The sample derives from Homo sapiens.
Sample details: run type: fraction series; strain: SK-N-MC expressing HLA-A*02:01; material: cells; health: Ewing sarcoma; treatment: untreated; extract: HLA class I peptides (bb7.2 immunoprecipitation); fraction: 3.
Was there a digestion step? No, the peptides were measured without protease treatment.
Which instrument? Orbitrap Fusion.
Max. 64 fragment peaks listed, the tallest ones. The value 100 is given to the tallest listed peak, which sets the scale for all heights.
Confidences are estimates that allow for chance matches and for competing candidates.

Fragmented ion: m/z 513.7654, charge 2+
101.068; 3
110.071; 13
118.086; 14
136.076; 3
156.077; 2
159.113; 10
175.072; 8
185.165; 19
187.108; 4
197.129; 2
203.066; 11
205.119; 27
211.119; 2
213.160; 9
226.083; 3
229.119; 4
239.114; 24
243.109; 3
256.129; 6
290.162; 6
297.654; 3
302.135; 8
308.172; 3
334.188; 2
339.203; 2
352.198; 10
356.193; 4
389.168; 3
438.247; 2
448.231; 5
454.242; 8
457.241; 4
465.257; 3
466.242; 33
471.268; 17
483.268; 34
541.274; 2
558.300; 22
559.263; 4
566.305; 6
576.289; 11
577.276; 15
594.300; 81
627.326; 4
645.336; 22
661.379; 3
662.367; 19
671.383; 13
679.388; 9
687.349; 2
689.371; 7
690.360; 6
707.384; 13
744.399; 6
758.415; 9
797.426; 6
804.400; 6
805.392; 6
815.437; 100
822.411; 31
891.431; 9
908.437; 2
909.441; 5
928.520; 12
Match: HTLNQIDSV 0.99
Elemental formula: C43H71N13O16
Explained intensity: 52%
Bond coverage: 7 of 8
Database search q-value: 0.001
Protein match: Alpha-2-HS-glycoprotein (AHSG, P12763)
Protein positions: 58-66
Organism: Bos taurus
Fragment annotation: 594.300 b5; 466.242 b4; 822.411 b7; 205.119 y2; 239.114 b2; 577.276 b5-17; 118.086 y1; 707.384 b6; 110.071 Imm-H; 576.289 b5-18; 203.066 int DS; 352.198 b3; 679.388 a6; 891.431 b8-18; 175.072 int DS-28; 302.135 y3-18; 689.371 b6-18; 805.392 b7-17; 690.360 b6-17; 804.400 b7-18; 566.305 a5; 909.441 b8; 448.231 b4-18; 187.108 y2-18; 356.193 int LNQ; 229.119 int ID; 457.241 int TLNQ; 297.654 b5^2; 243.109 int NQ; 334.188 b3-18; 438.247 a4; 211.119 a2